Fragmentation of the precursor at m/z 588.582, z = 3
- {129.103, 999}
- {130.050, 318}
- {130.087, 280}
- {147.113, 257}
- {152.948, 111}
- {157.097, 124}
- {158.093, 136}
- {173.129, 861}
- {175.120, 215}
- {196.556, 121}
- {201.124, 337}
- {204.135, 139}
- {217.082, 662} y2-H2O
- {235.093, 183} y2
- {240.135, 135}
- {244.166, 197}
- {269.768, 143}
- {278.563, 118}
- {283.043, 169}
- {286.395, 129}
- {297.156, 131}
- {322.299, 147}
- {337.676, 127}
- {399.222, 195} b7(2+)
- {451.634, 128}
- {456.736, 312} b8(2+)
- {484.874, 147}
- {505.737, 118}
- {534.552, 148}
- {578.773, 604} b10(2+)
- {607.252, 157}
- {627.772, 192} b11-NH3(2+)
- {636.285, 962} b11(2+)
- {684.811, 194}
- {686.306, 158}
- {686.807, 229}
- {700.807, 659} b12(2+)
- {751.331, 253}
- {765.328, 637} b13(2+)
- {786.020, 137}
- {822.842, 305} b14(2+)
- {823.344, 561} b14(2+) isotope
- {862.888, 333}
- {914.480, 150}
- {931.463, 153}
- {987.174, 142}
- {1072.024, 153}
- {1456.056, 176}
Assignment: RVVGNRDDEDDEEDT - confident
Mods: none | Molecular formula: C67H106N22O34 | Calculated mass: 1762.7242 Da | Intensity explained: 40% | Bond coverage: 7 of 14 | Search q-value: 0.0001 | Taxon: Sparus aurata | Observed mass: 1762.724 Da | Order not shown by the fragments: R1-D7, E9-D10

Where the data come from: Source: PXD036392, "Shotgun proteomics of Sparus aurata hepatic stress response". The sample derives from Sparus aurata. Proteolysis: trypsin. Data acquired on Q Exactive.